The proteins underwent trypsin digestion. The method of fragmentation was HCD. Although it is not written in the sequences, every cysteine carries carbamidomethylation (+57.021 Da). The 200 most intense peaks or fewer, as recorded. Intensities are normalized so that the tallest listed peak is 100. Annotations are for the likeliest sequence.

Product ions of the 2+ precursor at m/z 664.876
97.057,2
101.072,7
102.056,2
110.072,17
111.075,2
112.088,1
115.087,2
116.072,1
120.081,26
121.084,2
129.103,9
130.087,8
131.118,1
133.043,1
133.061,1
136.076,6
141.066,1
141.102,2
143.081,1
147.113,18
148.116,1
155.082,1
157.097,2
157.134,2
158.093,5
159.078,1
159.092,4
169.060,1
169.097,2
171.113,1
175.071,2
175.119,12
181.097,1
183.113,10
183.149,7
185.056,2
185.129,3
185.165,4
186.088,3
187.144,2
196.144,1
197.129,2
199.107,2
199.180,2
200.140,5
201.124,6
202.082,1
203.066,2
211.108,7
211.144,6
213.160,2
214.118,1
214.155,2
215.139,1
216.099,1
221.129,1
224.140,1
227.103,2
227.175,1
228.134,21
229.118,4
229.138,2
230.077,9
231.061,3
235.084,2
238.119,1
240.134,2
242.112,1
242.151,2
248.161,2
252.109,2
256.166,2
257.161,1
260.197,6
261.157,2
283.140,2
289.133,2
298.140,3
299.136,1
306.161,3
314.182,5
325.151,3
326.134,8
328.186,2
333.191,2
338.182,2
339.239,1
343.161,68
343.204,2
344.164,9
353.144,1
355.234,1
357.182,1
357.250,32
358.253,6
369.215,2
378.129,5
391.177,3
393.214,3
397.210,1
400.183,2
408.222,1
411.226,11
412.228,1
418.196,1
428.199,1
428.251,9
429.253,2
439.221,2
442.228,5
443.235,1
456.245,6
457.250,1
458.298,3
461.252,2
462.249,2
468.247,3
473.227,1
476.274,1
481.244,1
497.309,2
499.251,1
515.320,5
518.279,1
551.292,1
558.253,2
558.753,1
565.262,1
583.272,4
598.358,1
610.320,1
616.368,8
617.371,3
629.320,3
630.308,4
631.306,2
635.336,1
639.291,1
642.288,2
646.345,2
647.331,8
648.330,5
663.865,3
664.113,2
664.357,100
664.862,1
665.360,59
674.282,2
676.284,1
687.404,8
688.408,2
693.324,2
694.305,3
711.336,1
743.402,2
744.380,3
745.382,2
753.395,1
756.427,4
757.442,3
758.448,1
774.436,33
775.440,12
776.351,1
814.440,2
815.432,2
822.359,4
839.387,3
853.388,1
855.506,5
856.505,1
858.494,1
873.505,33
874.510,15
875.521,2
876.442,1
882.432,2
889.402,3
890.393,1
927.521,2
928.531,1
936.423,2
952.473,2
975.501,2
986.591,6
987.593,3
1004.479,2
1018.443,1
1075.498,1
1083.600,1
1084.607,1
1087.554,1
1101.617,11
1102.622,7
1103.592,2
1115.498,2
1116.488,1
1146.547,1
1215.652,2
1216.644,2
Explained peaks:
  129.10 y1-H2O
  130.09 y1-NH3
  141.07 int(SA-H2O)
  147.11 y1
  148.12 y1 13C
  159.08 int(SA)
  171.11 int(TP-CO)
  181.10 int(TP-H2O)
  183.15 int(PI-CO)
  185.17 int(IV-CO)
  199.11 int(TP)
  200.14 a2
  201.12 int(DI-CO)
  202.08 int(ND-CO)
  211.11 b2-NH3
  211.14 int(PI)
  213.16 int(IV)
  228.13 b2
  229.12 int(DI)
  229.14 b2 13C
  230.08 int(ND)
  260.20 y2
  325.15 b3-H2O
  326.13 b3-NH3
  328.19 int(DIV)
  339.24 y3-H2O
  343.16 b3
  344.16 b3 13C
  357.25 y3
  358.25 y3 13C
  369.22 int(GTPI)
  428.25 y9-H2O++
  439.22 b4-NH3
  442.23 int(NDIV)
  443.24 int(NDIV) 13C
  456.25 b4
  457.25 b4 13C
  458.30 y4
  497.31 y5-H2O
  515.32 y5
  598.36 y6-H2O
  616.37 y6
  617.37 y6 13C
  687.40 y7
  688.41 y7 13C
  756.43 y8-H2O
  774.44 y8
  775.44 y8 13C
  873.51 y9
  874.51 y9 13C
  986.59 y10
  987.59 y10 13C
  1083.60 y11-H2O
  1084.61 y11-H2O 13C
  1101.62 y11
  1102.62 y11 13C
  1215.65 y12
Likeliest peptide: LNDIVSATGTPIK
Confidence: confident, 99%
Calculated monoisotopic mass: 1327.7347 Da
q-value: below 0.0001
Measured neutral mass: 1327.737 Da